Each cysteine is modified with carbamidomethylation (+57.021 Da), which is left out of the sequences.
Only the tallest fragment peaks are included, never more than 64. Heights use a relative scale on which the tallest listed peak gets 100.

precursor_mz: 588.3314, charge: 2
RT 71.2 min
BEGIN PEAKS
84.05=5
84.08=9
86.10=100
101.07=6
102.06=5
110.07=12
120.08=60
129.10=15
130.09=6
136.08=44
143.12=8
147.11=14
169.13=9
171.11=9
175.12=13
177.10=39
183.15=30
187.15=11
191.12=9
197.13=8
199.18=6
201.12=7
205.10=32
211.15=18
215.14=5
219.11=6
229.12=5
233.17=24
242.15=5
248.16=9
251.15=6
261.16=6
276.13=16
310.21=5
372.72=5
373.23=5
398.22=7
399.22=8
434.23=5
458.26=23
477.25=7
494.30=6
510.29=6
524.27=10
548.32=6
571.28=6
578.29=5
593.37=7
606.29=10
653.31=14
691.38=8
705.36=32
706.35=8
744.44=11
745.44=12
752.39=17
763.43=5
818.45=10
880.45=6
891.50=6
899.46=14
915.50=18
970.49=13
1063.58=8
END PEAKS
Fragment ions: 84.05 -> Imm-E-H2O, 84.08 -> Imm-K-NH3, 86.10 -> Imm-L/I, 101.07 -> Imm-Q, 102.06 -> Imm-E, 120.08 -> Imm-F, 129.10 -> y1-H2O, 130.09 -> y1-NH3, 147.11 -> y1, 233.17 -> a2, 261.16 -> b2, 310.21 -> int(PIV), 458.26 -> y8++, 477.25 -> y4, 510.29 -> int(PIVEA), 606.29 -> y5, 705.36 -> y6, 818.45 -> y7, 915.50 -> y8
Proposed sequence: LFPIVEAMQK
Probability correct: 0.99
Other candidates: none in contention
Precursor error: +5.3 ppm
Backbone bonds with an ion: 6 of 9
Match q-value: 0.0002
Taxon: Homo sapiens
Observed mass: 1174.648 Da
Order taken from the database: L1-F2, A7-Q9

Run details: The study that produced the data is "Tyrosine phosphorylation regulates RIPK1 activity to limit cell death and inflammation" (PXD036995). The sample originates from Homo sapiens. Recorded for this sample: strain: HEK293T; material: cells; genotype: overexpression of Flag-tagged human RIPK1; treatment: anti-Flag pull-down of Flag-RIPK1; extract: anti-Flag immunoprecipitate, in-gel tryptic digest. The digestion used trypsin. Note that the data were acquired on Orbitrap Fusion with HCD fragmentation.